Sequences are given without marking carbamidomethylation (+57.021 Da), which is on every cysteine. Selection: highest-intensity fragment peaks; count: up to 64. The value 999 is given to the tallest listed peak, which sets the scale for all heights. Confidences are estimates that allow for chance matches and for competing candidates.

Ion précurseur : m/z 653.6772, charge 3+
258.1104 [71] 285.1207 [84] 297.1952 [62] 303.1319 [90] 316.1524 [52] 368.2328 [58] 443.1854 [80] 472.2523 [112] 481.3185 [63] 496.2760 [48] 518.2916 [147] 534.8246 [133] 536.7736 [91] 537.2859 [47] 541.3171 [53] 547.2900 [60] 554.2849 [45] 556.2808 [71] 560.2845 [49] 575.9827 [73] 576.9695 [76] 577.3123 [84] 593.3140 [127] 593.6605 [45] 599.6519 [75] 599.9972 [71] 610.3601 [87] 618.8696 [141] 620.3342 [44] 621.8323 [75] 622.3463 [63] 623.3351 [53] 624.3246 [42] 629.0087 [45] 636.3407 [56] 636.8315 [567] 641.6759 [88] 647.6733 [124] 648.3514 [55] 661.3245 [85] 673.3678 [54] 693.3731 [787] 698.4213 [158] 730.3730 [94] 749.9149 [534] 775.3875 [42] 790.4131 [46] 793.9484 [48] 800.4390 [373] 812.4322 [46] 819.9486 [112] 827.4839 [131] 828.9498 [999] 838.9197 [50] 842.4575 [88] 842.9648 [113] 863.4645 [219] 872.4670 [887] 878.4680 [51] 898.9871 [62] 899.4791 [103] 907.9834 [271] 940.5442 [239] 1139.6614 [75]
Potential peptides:
1) GSASGTLLSIEGRPDLTER	99%
Mods: none
Calculated monoisotopic mass: 1958.0069 Da
Precursor error: +1.5 ppm
Bond coverage: 12 of 18
From protein: Methyltransferase domain-containing protein (MXAN_6020, Q1CZL8)
Species: Myxococcus xanthus
Precursor neutral mass: 1958.010 Da
Identified fragments: b4-H2O (285.1207), b4 (303.1319), b6-H2O (443.1854), y8++ (472.2523), y4 (518.2916), y9++ (536.7736), y10++ (593.3140), y11++ (636.8315), prec-H2O+++ (647.6733), y12++ (693.3731), y6 (730.3730), y13++ (749.9149), y14++ (800.4390), y15-H2O++ (819.9486), y15++ (828.9498), y16-H2O++ (863.4645), y16++ (872.4670), y17-H2O++ (898.9871), y17-NH3++ (899.4791), y17++ (907.9834)

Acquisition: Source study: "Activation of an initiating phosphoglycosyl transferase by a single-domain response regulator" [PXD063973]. The sample was taken from Myxococcus xanthus DK 1622. Recorded for this sample: strain: DK1622 background; material: cells. The protease here was trypsin. For these measurements the instrument was Orbitrap Exploris 480 and fragmentation was done by HCD.